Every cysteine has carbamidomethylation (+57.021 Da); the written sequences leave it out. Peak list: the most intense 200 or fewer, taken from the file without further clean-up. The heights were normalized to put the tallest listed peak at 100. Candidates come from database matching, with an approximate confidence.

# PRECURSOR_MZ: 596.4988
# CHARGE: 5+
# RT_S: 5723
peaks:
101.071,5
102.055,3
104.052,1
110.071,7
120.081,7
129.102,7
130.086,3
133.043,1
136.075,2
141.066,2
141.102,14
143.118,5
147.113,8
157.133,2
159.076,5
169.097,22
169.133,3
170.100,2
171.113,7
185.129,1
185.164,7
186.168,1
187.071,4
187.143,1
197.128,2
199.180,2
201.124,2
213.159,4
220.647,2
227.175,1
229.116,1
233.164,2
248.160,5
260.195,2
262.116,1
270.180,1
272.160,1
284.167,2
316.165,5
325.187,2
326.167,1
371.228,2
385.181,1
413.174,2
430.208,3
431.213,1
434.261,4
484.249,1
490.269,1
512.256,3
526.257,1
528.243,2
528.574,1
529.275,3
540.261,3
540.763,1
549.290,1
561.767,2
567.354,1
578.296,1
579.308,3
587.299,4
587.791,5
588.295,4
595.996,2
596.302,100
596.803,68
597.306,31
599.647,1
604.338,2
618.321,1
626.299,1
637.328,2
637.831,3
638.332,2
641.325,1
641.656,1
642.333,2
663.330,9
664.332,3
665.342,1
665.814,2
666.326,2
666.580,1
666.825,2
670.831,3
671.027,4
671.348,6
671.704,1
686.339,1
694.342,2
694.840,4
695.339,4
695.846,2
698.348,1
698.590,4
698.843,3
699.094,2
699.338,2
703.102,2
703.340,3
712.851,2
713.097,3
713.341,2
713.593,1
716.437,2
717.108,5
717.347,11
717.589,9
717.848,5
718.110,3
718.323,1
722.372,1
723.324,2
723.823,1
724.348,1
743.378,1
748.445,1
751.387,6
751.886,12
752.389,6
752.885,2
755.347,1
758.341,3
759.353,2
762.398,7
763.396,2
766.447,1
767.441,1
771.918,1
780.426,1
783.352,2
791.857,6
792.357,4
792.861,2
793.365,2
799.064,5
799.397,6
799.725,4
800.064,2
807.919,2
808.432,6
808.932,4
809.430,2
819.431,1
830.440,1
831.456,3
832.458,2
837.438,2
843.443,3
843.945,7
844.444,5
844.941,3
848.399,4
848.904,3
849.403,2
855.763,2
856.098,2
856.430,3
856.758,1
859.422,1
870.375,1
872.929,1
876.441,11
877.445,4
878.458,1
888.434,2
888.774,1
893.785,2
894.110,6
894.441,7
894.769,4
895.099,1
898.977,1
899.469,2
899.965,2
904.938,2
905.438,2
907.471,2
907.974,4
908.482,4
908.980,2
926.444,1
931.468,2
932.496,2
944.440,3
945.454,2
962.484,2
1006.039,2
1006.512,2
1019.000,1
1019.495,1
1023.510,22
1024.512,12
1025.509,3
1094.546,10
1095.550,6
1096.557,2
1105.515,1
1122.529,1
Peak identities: 147.113 (y1) | 129.102 (y1-H2O) | 110.071 (immonium H) | 171.113 (b2) | 799.397 (y20+++ 13C) | 791.857 (y13++) | 143.118 (a2) | 799.064 (y20+++) | 101.071 (immonium Q) | 792.357 (y13++ 13C) | 799.725 (y20+++ 13C2) | 848.399 (y14++) | 102.055 (immonium E) | 130.086 (y1-NH3) | 831.456 (y7) | 848.904 (y14++ 13C) | 856.430 (y22+++ 13C2) | 792.861 (y13++ 13C2) | 260.195 (y2) | 371.228 (y3-NH3) | 800.064 (y20+++ 13C3) | 855.763 (y22+++) | 856.098 (y22+++ 13C) | 723.324 (y12++) | 905.438 (y15++ 13C) | 783.352 (y13-NH3++) | 528.243 (y13+++) | 793.365 (y13++ 13C3) | 849.403 (y14++ 13C2) | 893.785 (y23+++) | 832.458 (y7 13C) | 904.938 (y15++) | 665.814 (y11++) | 561.767 (y9++) | 641.325 (y16+++) | 641.656 (y16+++ 13C) | 856.758 (y22+++ 13C3) | 528.574 (y13+++ 13C) | 723.823 (y12++ 13C) | 1019.495 (y17++ 13C) | 133.043 (immonium C(cam)) | 722.372 (y18+++) | 1122.529 (y9) | 272.160 (a3) | 104.052 (immonium M) | 1019.000 (y17++)
Ranked matches:
* LGENGITEKDILIHDAHCMDNTLQLK [0.99]
Modifications: only the fixed ones
Calculated monoisotopic mass: 2977.4637 Da
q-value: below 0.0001
Order not shown by the fragments: L1-G2, G5-I6, T7-E8, A16-H17, C18-M19, D20-Q24

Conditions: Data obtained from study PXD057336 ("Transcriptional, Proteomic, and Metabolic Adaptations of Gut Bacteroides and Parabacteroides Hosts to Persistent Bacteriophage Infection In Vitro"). The protease used was trypsin. Measured on Orbitrap Exploris 480 (HCD).